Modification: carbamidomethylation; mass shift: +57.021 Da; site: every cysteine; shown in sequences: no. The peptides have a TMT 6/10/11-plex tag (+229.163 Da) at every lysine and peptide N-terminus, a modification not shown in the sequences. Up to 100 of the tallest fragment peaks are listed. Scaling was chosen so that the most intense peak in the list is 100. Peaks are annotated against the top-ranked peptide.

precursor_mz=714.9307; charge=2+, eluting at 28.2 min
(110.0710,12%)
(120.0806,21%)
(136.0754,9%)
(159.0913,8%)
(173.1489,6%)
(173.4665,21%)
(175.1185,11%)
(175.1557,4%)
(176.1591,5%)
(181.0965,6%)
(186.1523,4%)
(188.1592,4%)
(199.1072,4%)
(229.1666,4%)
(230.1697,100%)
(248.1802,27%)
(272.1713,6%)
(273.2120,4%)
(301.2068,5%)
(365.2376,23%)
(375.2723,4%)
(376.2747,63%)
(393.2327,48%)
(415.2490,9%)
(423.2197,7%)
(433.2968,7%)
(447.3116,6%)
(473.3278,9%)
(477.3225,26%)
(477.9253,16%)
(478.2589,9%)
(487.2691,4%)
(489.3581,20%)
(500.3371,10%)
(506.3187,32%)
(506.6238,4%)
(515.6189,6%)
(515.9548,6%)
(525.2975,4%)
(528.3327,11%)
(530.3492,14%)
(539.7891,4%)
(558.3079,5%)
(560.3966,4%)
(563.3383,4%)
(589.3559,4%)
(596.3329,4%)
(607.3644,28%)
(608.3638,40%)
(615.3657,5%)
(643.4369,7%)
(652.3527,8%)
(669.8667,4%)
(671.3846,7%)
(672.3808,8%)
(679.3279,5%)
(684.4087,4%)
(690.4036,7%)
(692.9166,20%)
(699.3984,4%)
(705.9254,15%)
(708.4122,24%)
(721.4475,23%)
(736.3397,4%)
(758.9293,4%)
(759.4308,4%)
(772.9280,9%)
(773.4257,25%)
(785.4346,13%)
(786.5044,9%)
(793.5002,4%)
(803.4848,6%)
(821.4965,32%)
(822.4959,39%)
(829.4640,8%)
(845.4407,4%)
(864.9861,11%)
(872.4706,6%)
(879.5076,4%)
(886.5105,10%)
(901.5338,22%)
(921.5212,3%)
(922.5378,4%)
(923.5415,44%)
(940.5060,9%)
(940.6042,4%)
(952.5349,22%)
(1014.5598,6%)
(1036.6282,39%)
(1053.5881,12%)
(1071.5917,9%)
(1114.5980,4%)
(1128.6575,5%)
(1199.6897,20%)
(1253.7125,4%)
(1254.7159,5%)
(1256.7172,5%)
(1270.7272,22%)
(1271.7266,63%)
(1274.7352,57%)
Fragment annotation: y1 376.2747; y2 477.3225; y3 608.3638; y4 721.4475; y5 822.4959; y6 923.5415; y7 1036.6282; b1 393.2327; b2 506.3187; b3 607.3644; b4 708.4122; b5 821.4965; b6 952.5349; b7 1053.5881; b3-H2O 589.3559; b4-H2O 690.4036; b5-H2O 803.4848; a1 365.2376; a5 793.5002; precursor-H2O 2+ 705.9254; Y immonium 136.0754; cleaved tag 230.1697
Possible sequences:
* YLTTLMTK	secure, 99%
Modifications: only the fixed ones | Chemical formula: C60[13C]8H115N11[15N]2O17S | Calculated mass: 1427.8464 Da | Precursor mass error: +0.3 ppm | Explained intensity: 46% | Bond coverage: 7 of 7 | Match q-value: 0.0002 | From protein: chitin synthase (CTHT_0030060, G0S3N8) | Species: Chaetomium thermophilum | Measured neutral mass: 1427.847 Da | Order not fixed by the main ion series: none

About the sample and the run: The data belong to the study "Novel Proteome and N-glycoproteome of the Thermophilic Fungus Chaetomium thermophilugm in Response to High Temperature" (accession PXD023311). The sample was sourced from Thermochaetoides thermophila. Experimental condition: strain: CGMCC 3.17990; material: mycelium; medium: CCM medium; time: 3 days growth; temperature: 30, 50 and 55 °C mixed in one TMT set; fraction: 15. Peptides were produced with trypsin as the protease. MS instrument: Q Exactive Plus | fragmentation: HCD.